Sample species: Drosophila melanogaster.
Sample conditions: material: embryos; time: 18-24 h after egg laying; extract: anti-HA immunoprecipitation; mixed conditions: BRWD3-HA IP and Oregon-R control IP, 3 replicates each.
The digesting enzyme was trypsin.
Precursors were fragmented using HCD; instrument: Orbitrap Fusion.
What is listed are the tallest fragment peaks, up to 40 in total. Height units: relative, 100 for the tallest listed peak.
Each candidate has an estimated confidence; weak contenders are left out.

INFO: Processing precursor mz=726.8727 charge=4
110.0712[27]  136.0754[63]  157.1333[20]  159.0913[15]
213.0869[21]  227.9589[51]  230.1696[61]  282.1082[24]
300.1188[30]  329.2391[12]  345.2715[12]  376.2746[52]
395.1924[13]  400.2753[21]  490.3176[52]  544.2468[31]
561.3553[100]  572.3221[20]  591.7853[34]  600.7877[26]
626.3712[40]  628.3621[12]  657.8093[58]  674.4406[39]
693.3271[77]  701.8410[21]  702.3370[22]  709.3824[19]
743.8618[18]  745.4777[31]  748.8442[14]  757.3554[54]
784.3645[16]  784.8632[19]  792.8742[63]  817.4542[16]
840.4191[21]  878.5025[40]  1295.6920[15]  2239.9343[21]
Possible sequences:
- (tmt)-EVNHMC(cam)SLNAQAYPDSLALANK(tmt) - high
Mods: a TMT 6/10/11-plex tag on the N-terminus, carbamidomethylation on C6 and a TMT 6/10/11-plex tag on K22 | Monoisotopic mass: 2903.4675 Da | Mass error: -2.0 ppm | Bond coverage: 14 of 21 | From protein: DNA damage-binding protein 1 (pic, Q9XYZ5) | Location: 674-695 | Taxon: Drosophila melanogaster | Measured neutral mass: 2903.462 Da
Peaks accounted for:
561.3553,y3
693.3271,b10^2+
136.0754,immonium Y
792.8742,b12^2+
230.1696,whole tag
657.8093,b9^2+
757.3554,b11^2+
490.3176,y2
376.2746,y1
674.4406,y4
591.7853,b8-18^2+
544.2468,b7^2+
745.4777,y5
300.1188,int(PDS)
110.0712,immonium H
600.7877,b8^2+
282.1082,int(PDS-18)
213.0869,int(PD)
840.4191,b5
572.3221,b3
784.8632,b12-17^2+ isotope
709.3824,b4
784.3645,b12-17^2+
748.8442,b11-17^2+